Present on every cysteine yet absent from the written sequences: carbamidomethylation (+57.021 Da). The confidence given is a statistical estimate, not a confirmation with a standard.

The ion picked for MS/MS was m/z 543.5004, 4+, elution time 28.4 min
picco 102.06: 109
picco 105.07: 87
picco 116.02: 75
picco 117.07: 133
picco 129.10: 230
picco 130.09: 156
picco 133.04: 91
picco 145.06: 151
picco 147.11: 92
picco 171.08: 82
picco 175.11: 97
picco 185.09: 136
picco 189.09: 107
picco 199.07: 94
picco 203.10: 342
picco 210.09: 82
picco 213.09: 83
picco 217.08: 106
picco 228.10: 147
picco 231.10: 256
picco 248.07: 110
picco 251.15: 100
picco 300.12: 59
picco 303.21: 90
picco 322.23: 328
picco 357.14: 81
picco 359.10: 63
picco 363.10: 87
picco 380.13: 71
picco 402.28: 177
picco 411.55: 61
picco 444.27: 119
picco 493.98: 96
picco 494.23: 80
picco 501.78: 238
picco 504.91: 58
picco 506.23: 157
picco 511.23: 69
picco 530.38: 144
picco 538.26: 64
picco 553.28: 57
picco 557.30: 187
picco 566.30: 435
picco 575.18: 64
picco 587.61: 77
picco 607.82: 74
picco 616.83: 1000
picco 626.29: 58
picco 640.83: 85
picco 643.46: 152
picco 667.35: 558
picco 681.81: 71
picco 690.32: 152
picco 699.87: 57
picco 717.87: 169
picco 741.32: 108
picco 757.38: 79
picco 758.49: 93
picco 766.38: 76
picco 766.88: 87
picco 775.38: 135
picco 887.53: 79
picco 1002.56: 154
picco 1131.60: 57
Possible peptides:
#1 GSTESCN(+0.98)TTTEDEDLKVRK - 0.90
#2 GSTESCNTTTEDEDLKVRK picked at isotope +1 - 0.05
The 1 Da shift has two readings: isotope or deamidation.
Mods: deamidation on N7
Chemical formula: C85H143N25O39S
Calculated mass: 2169.9696 Da
Error: +1.3 ppm
Share of listed intensity explained: 79%
Cleavages seen: 14 of 18
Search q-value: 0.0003
From protein: Isoform 5 of Calcium/calmodulin-dependent protein kinase type II subunit gamma (CAMK2G, Q13555-5)
Position in protein: 378-396
Precursor neutral mass: 2169.972 Da
Matched peaks (top candidate):
102.06  imm(E)
117.07  a2
129.10  y1-H2O
130.09  y1-NH3
133.04  imm(C(cam))
145.06  b2
147.11  y1
171.08  int ST-H2O
175.11  int TT-CO
185.09  int TT-H2O
189.09  int ST
199.07  int ES-H2O
203.10  int TT
213.09  int TE-H2O
217.08  int ES
228.10  b3-H2O
231.10  int TE
248.07  int SC
303.21  y2
322.23  y5^2
357.14  b4-H2O
363.10  int SCN(+0.98)
402.28  y3
411.55  y10^3
444.27  y7^2
501.78  y8^2
530.38  y4
557.30  y9-H2O^2
566.30  y9^2
607.82  y10-H2O^2
616.83  y10^2
643.46  y5
667.35  y11^2
717.87  y12^2
758.49  y6
766.38  y13-H2O^2
766.88  y13-NH3^2
775.38  y13^2
887.53  y7
1002.56  y8
1131.60  y9

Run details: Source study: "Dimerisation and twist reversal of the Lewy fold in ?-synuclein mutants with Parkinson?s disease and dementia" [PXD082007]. Source species: Homo sapiens. Experimental condition: material: brain; extract: sarkosyl-insoluble fraction; method: label-free LC-MS/MS, Q Exactive Plus. The proteins were cleaved with trypsin. How were the ions fragmented? By HCD.